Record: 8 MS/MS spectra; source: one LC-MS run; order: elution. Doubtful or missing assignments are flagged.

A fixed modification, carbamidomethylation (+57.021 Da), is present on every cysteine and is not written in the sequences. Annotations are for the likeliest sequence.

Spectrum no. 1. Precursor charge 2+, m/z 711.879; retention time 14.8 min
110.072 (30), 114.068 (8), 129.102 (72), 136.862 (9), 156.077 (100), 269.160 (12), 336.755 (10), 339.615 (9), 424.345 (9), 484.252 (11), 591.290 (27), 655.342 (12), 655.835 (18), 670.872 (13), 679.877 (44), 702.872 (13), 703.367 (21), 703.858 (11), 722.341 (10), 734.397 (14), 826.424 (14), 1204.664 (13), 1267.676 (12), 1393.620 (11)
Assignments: no ion series assigned
Ranked matches: not identified
Precursor neutral mass: 1421.743 Da

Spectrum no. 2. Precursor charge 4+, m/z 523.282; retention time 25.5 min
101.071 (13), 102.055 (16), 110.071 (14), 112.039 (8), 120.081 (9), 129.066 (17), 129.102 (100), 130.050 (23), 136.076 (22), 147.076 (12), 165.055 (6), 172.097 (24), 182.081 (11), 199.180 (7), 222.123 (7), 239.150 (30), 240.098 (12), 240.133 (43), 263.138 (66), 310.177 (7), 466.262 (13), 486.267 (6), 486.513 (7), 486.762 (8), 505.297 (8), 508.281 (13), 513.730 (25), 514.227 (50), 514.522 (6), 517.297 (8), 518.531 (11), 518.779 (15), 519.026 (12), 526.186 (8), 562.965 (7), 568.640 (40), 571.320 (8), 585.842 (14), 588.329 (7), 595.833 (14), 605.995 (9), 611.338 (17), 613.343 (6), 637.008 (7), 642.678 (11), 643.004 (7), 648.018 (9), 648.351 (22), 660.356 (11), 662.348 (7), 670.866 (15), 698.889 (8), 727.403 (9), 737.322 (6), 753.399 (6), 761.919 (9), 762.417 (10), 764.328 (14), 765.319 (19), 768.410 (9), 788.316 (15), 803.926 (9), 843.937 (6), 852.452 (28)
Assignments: no ion series assigned
Ranked matches: unknown
Precursor neutral mass: 2089.099 Da

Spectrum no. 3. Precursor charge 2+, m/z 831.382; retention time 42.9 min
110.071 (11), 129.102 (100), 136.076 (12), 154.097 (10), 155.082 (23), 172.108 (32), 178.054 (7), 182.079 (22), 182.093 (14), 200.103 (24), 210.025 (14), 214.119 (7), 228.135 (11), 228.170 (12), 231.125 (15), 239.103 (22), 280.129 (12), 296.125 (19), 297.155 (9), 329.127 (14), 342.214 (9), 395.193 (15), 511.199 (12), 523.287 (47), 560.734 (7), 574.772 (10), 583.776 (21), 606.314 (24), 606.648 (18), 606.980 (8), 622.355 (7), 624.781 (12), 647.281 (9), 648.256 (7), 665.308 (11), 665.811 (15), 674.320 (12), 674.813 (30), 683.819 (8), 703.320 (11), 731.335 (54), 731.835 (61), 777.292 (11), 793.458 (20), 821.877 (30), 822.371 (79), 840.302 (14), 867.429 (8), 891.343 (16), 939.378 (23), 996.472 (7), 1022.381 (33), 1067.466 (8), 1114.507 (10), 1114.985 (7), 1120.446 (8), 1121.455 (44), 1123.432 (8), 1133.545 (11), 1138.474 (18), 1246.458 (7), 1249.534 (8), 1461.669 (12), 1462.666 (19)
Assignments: no ion series assigned
Ranked matches: unidentified
Precursor neutral mass: 1660.749 Da

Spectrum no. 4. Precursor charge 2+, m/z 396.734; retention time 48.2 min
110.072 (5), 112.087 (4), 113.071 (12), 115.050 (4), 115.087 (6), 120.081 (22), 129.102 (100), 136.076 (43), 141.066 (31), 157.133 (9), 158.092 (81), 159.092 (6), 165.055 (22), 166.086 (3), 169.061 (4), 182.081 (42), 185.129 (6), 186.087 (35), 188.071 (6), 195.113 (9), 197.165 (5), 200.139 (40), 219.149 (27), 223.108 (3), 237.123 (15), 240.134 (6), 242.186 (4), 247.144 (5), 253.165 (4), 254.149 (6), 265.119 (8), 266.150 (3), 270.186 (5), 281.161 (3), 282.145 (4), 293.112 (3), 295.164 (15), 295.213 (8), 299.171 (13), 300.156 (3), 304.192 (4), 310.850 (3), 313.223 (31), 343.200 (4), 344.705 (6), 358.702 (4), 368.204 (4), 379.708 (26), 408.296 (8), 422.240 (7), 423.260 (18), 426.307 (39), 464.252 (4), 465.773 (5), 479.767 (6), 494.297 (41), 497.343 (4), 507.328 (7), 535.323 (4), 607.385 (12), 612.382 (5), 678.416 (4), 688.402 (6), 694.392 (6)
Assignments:
mz,ion
182.081,y1 +Y
295.164,y2 +I
423.260,y3 +K
494.297,y4 +A
607.385,y5 +L
304.192,y5++
678.416,y6 +A
186.087,b2 +NA
299.171,b3 +L
169.061,b2-NH3
281.161,b3-H2O
282.145,b3-NH3
158.092,a2
313.223,LAK internal
426.307,LAKI internal
136.076,Y immonium
Ranked matches:
  NALAKIY (confidence 0.90)
Calculated monoisotopic mass: 791.4541 Da
Explained intensity: 44%
Precursor neutral mass: 791.453 Da

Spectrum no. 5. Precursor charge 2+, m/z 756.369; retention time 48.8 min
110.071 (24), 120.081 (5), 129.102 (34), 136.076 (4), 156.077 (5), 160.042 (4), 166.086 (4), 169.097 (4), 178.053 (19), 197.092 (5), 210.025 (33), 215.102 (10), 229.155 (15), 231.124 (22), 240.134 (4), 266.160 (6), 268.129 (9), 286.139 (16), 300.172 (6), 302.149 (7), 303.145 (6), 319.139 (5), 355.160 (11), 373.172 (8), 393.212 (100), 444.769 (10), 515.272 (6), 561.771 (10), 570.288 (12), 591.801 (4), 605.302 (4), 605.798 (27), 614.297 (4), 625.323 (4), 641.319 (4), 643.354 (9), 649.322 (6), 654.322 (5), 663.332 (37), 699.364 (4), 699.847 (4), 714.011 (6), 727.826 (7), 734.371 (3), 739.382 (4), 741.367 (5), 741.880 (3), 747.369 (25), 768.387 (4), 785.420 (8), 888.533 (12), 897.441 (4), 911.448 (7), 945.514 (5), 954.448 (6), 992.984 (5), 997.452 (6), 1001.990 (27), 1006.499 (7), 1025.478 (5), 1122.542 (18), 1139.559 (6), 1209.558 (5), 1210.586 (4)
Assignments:
mz,ion
302.149,y2 +PW
515.272,y4 +GR
785.420,y7 +GGR
393.212,y7++
1139.559,y11
570.288,y11++
649.322,y13++ +AS
699.847,y14++ +T
215.102,b2 +[Acetyl]-AT
286.139,b3 +A
373.172,b4 +S
1210.586,b13
605.798,b13++
654.322,b14++ +P
768.387,y7-NH3
954.448,y9-NH3
1025.478,y10-NH3
1122.542,y11-NH3
561.771,y11-NH3++
197.092,b2-H2O
268.129,b3-H2O
355.160,b4-H2O
747.369,precursor-H2O++
169.097,PA internal
240.134,PAA internal
Ranked matches:
  [Acetyl]-ATASPAADGGRGRPW (confidence 0.98)
Calculated monoisotopic mass: 1510.7277 Da
Explained intensity: 46%
Precursor neutral mass: 1510.723 Da

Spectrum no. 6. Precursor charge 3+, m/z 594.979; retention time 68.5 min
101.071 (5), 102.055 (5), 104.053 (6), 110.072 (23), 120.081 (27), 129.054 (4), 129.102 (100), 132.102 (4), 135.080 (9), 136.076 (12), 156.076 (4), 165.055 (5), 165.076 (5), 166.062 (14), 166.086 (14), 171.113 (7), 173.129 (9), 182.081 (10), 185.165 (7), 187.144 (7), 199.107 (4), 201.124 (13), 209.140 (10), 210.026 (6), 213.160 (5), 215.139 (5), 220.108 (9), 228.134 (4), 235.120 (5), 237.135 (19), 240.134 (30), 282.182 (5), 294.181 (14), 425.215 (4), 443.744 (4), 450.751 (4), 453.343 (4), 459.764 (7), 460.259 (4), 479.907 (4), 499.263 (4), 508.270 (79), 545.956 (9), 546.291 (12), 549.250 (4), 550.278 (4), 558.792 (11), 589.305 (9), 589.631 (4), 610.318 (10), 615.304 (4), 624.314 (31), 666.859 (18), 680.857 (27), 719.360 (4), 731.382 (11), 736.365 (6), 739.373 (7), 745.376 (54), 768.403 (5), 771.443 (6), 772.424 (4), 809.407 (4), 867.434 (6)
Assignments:
mz,ion
166.086,y1 +F
294.181,y2 +K
768.403,y6
508.270,b8++
558.792,b9++ +T
624.314,b10++ +M
680.857,b11++ +I
745.376,b12++ +E
499.263,b8-H2O++
550.278,b9-NH3++
615.304,b10-H2O++
736.365,b12-H2O++
102.055,a1
589.305,precursor-NH3+++
104.053,M immonium
120.081,F immonium
136.076,Y immonium
Ranked matches:
  ERPRVVYDTMIEKF (confidence 0.98)
Calculated monoisotopic mass: 1781.9134 Da
Explained intensity: 40%
Precursor neutral mass: 1781.915 Da

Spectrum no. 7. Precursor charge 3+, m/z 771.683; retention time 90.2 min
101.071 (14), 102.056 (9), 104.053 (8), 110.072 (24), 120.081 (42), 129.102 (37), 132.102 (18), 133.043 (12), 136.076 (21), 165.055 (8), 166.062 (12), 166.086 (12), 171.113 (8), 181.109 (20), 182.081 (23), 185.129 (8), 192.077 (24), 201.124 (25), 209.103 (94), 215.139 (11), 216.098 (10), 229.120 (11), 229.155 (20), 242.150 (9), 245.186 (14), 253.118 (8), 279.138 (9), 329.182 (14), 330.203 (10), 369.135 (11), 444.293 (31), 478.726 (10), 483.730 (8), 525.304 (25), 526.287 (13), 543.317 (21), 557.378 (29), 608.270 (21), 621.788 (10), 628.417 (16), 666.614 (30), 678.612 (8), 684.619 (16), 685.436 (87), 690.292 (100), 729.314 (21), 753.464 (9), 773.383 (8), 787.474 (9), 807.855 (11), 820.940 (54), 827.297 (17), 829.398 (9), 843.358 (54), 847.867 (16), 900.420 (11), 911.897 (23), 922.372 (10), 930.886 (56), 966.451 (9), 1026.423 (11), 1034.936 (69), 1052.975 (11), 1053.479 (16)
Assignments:
mz,ion
132.102,y1 +L
245.186,y2 +I
1052.975,y17++
209.103,b2 +AH
369.135,b3 +C
827.297,b7
847.867,b14++
911.897,b15++ +Q
1034.936,b17++ +MD
1026.423,b17-NH3++
181.109,a2
101.071,Q immonium
102.056,E immonium
104.053,M immonium
110.072,H immonium
120.081,F immonium
133.043,C(cam) immonium
1053.479,y17++ isotope
Ranked matches:
  AHCDDLDFEHRQGLQMDIL (confidence 0.90)
Calculated monoisotopic mass: 2312.0314 Da
Explained intensity: 31%
Precursor neutral mass: 2312.027 Da

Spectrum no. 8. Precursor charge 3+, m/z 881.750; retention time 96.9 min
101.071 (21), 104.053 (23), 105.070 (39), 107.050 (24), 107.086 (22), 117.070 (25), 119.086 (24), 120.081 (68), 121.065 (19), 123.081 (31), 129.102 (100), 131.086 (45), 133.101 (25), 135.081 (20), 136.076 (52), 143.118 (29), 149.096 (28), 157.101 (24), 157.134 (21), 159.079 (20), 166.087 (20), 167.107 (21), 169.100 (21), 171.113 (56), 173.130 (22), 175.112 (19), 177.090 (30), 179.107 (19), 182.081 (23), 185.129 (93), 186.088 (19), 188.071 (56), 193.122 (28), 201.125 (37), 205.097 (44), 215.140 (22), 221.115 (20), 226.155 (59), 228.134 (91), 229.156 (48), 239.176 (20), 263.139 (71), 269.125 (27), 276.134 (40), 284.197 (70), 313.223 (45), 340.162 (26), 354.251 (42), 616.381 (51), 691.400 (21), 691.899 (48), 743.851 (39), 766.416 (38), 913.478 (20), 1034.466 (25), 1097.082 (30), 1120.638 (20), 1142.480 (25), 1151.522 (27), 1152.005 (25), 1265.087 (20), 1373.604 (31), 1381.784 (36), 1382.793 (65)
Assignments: no ion series assigned
Ranked matches: no reliable match
Precursor neutral mass: 2642.228 Da

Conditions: Sample species: Homo sapiens. enzyme=chymotrypsin. The spectra come from Q Exactive Plus, and fragmentation was by HCD.